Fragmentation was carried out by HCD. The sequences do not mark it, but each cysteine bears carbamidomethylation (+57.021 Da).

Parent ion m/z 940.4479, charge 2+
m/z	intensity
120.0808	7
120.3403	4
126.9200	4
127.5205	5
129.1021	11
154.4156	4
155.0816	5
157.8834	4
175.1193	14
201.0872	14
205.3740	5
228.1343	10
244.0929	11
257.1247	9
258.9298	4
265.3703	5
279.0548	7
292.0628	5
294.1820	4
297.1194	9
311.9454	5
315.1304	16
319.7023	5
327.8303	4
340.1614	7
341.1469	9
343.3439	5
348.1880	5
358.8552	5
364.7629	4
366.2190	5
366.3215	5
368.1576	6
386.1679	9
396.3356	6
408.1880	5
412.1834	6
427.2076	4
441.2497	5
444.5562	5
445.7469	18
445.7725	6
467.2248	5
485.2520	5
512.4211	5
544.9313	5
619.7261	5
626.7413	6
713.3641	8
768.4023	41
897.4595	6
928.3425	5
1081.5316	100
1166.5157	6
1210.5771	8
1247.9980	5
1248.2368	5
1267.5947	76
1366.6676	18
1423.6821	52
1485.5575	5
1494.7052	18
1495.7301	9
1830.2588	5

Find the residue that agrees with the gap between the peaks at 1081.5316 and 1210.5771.
The interval measures 129.0455 and matches glutamate (E), residue mass 129.0426.

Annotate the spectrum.
120.0808 = imm F | 175.1193 = y1 | 201.0872 = b2 | 228.1343 = internal-AGV | 244.0929 = internal-EN | 257.1247 = internal-NAA | 297.1194 = b3-H2O | 315.1304 = b3 | 368.1576 = b4-H2O | 386.1679 = b4 | 485.2520 = y3 | 768.4023 = y6 | 1081.5316 = y9 | 1210.5771 = y10 | 1267.5947 = y11 | 1366.6676 = y12 | 1423.6821 = y13

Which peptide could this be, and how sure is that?
AENAAGVGEPSEPSVFYR (confidence 99%)